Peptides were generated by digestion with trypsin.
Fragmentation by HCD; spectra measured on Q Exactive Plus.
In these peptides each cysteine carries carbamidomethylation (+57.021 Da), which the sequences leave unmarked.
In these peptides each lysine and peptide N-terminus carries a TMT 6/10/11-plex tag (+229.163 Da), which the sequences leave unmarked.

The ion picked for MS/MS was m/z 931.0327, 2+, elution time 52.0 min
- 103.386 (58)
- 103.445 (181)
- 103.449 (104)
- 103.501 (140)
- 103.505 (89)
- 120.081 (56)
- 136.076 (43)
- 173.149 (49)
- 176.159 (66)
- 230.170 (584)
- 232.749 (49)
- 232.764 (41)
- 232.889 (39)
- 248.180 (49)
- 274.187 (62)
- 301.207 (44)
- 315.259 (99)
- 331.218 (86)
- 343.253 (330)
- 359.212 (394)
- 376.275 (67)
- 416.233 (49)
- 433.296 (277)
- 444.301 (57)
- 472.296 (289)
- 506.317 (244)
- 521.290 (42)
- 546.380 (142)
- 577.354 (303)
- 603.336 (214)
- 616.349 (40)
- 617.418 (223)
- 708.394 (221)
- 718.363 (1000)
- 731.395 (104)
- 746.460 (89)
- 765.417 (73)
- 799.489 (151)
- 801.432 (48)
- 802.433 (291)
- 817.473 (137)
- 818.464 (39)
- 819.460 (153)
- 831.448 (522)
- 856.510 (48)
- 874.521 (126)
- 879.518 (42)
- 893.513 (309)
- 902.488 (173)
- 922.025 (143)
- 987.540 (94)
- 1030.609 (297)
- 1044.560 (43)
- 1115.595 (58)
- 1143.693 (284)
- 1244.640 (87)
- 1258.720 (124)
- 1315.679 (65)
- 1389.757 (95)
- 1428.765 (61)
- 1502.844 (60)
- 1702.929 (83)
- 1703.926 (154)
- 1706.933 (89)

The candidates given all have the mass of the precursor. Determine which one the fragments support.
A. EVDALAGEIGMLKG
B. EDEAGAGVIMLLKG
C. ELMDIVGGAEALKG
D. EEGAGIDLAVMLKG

C
Count the b and y ions that match: 7 for A, 7 for B, 22 for C and 7 for D.

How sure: 99%
Fragment assignments:
mz,ion
230.17,cleaved tag
331.22,a1
359.21,b1
433.30,y2
444.30,a2
472.30,b2
546.38,y3
603.34,b3
617.42,y4
718.36,b4
746.46,y5
799.49,y6-18
831.45,b5
856.51,y7-18
874.52,y7
893.51,b13^2
922.03,prec-18^2
987.54,b7
1030.61,y9
1044.56,b8
1115.60,b9
1143.69,y10
1244.64,b10
1258.72,y11
1315.68,b11
1389.76,y12
1428.77,b12
1502.84,y13